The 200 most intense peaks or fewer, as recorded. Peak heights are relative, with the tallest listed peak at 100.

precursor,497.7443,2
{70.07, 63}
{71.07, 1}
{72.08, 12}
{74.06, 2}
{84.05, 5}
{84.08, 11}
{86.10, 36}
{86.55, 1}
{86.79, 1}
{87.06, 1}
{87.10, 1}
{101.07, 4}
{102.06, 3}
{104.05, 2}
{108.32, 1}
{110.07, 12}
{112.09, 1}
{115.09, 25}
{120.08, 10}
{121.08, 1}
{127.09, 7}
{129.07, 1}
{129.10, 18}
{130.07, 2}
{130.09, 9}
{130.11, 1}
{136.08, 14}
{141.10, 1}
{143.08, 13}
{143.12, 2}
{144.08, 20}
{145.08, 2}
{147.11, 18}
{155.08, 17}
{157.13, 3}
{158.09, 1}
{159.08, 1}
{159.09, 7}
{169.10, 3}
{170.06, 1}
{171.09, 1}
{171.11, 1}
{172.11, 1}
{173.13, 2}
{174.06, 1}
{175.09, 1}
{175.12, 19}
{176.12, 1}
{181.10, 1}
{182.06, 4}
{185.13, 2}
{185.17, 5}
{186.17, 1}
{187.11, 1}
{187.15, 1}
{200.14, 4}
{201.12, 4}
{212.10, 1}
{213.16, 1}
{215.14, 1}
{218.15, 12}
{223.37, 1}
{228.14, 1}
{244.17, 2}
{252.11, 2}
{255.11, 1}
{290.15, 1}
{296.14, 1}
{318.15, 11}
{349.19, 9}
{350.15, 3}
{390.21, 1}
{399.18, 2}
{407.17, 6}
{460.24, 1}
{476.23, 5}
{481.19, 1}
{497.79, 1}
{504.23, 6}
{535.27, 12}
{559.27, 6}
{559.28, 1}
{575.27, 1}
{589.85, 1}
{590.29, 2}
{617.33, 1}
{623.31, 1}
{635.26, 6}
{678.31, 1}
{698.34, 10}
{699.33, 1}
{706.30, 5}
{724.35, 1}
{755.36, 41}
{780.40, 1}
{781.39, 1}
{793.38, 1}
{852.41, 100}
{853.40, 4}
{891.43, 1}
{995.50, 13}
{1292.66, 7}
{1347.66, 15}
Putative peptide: AAPGYWMAK
Confidence in the match: near certain, 99%
PTMs: none
Mass error: -0.2 ppm
Backbone bonds with an ion: 7 of 8
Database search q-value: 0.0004
Protein: Alpha-1,4 glucan phosphorylase (SMACR_09126, A0A8S8ZGG3)
Residues: 664-672
Organism: Sordaria macrospora
Measured neutral mass: 993.474 Da
Order not shown by the fragments: none
Annotated peaks: y1 = 147.11, y2 = 218.15, y3 = 349.19, y4 = 535.27, y5 = 698.34, y6 = 755.36, y7 = 852.41, b2 = 143.08, y1-H2O = 129.10, y1-NH3 = 130.09, y2-H2O = 200.14, y2-NH3 = 201.12, a2 = 115.09, internal PG-CO = 127.09, internal AP-CO = 141.10, internal PG = 155.08, internal AP = 169.10, internal PGY = 318.15, internal YW = 350.15, internal GYW = 407.17, internal PGYW = 504.23, internal PGYWM = 635.26, internal PGYWMA = 706.30, P immonium = 70.07, K-NH3 immonium = 84.08, M immonium = 104.05, Y immonium = 136.08, W immonium = 159.09, P immonium M+1 = 71.07, y1-H2O M+1 = 130.11

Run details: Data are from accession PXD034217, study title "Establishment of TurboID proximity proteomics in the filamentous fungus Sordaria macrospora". Taxonomy: Sordaria macrospora. Recorded for this sample: material: mycelium; medium: Sordaria Westergaard's medium with 50 nM biotin and 40 mg/L arginine; time: 4 days growth; treatment: biotin boost 10 µM, 30 min; extract: biotin affinity purification (Strep-Tactin). Proteolysis was carried out with trypsin. The instrument in this experiment was Q Exactive HF. Fragment peaks have been charge-reduced to 1+ wherever their charge could be determined.